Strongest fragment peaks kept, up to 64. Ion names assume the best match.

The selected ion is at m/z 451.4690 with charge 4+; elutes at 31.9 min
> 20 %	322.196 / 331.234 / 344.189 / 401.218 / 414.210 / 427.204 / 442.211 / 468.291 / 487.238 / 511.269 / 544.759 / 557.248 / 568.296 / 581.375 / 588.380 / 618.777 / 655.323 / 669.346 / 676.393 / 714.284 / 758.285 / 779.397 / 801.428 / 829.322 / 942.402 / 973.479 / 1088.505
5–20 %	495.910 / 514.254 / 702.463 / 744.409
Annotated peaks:
331.234,y3
468.291,y4
581.375,y5
744.409,y6
801.428,y7
401.218,y7(2+)
973.479,y9
487.238,y9(2+)
1088.505,y10
544.759,y10(2+)
495.910,y13(3+)
511.269,internal-PYHL
Hits:
  GPYHLFDGDGM(diox)LHAIK: 0.90
Modifications: dioxidation on M11 | Error: +0.6 ppm | Intensity explained: 53% | Cleavages seen: 8 of 15 | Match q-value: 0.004 | Residues whose order the peaks leave open: G1-Y3, H4-F6, G8-D9, A14-K16

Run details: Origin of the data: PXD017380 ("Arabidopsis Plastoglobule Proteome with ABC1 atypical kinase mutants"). The sample originates from Arabidopsis thaliana. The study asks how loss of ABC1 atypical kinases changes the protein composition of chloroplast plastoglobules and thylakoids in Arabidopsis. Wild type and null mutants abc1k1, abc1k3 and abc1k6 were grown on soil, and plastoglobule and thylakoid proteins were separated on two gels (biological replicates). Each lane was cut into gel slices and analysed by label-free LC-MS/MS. Sample conditions: strain: Col-0; time: 2.5 weeks growth; medium: soil, 16 hour photoperiod. Proteolytic enzyme: trypsin. Data acquired on Q Exactive.